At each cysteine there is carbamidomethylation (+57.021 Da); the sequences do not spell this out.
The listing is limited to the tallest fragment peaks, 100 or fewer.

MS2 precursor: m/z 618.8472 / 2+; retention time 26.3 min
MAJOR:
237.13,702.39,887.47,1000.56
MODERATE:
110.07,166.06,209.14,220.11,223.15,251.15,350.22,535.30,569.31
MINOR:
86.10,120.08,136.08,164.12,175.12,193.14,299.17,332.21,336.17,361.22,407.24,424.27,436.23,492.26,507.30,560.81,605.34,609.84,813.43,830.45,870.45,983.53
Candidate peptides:
* VHIGQPIMSVR - 0.99
Formula: C54H93N17O14S | Bond coverage: 9 of 10 | Protein match: Large ribosomal subunit protein uL16 (NEZAVI_LOCUS8730, A0A9P0HCE5) | Protein positions: 129-139 | Species: Nezara viridula | Residues whose order the peaks leave open: S9-V10
Marked peaks: 237.13 is b2 | 1000.56 is y9 | 887.47 is y8 | 702.39 is y6 | 350.22 is b3 | 569.31 is y10^2+ | 209.14 is a2 | 110.07 is imm(H) | 251.15 is int(HI) | 535.30 is b5 | 223.15 is int(HI-CO) | 830.45 is y7 | 175.12 is y1 | 407.24 is b4 | 86.10 is imm(L/I) | 436.23 is int(HIGQ) | 507.30 is a5 | 609.84 is p-H2O^2+ | 870.45 is y8-NH3 | 983.53 is y9-NH3 | 361.22 is y3 | 492.26 is y4 | 332.21 is b3-H2O | 299.17 is int(IGQ) | 605.34 is y5 | 813.43 is y7-NH3

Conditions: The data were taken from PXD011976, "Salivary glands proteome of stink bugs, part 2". The sample originates from Nezara viridula. Recorded for this sample: material: salivary glands; sex and stage: mature female; extract: soluble protein extract, trypsin digest. Enzymatic digestion was performed using trypsin. The mass spectrometer was Q Exactive Plus.